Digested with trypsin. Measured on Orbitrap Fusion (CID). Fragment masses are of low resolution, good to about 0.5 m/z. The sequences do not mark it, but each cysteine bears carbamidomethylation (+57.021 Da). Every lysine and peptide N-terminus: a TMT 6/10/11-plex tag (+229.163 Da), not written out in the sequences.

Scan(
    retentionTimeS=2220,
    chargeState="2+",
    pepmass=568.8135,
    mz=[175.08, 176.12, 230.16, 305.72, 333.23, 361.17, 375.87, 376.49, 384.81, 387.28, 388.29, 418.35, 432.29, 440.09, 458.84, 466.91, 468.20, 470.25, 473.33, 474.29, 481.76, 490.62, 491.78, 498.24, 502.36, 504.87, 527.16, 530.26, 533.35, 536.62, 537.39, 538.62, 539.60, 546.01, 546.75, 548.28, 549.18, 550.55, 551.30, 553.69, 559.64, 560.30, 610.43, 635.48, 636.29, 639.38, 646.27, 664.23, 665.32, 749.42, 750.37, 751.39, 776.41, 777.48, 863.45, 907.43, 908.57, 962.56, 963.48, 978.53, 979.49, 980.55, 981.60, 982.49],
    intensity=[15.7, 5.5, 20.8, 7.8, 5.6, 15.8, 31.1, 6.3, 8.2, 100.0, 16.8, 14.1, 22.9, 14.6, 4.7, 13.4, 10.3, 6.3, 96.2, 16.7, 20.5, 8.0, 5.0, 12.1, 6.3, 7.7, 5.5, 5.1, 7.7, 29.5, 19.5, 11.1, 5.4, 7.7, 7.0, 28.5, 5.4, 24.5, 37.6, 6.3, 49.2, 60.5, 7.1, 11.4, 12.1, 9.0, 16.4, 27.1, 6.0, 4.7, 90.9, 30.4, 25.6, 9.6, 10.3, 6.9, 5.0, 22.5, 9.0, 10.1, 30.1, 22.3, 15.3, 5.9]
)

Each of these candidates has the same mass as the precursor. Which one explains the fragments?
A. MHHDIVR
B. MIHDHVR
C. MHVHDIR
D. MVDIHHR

Which one? A, MHHDIVR.

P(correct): 99%
Annotation:
387.28,y3
750.37,b4
560.30,prec-18^2
375.87,b4^2
751.39,b4 13C
776.41,y6
432.29,b5^2
962.56,b6
481.76,b6^2
388.29,y3 13C
361.17,b1
175.08,y1
498.24,b2
635.48,b3
863.45,b5
777.48,y6 13C
963.48,b6 13C
639.38,y5
502.36,y4
470.25,a2
333.23,a1